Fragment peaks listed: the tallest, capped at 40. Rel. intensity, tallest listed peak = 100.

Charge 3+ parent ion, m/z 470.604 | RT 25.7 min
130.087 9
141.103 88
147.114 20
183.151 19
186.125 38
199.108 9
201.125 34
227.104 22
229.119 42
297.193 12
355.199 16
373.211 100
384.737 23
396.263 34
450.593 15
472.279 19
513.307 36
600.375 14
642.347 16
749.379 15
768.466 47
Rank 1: [+57.0215]-KVEVEPAKVPEK [moderate, 75%]; K[+57.0215]VEVEPAKVPEK [very low, 10%]
Protein: Titin (Ttn, A2ASS6)
Precursor neutral mass: 1408.790 Da
What each peak is, taking the likeliest candidate:
- 130.087: y1-NH3
- 147.114: y1
- 186.125: b1
- 199.108: b3-NH3^2
- 201.125: int VE-CO
- 227.104: int EP
- 229.119: int VE
- 297.193: int PAK
- 355.199: y3-H2O
- 373.211: y3
- 384.737: y7^2
- 396.263: int PAKV
- 472.279: y4
- 513.307: b4
- 600.375: y5
- 642.347: b5
- 768.466: y7

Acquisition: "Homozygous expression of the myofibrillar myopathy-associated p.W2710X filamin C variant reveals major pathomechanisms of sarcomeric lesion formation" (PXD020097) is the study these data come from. The biological source of the sample is Mus musculus. Experimental condition: material: soleus muscle fiber sarcoplasm, laser-microdissected; extract: tryptic digest. Digestion: trypsin. Mass spectrometer: Q Exactive.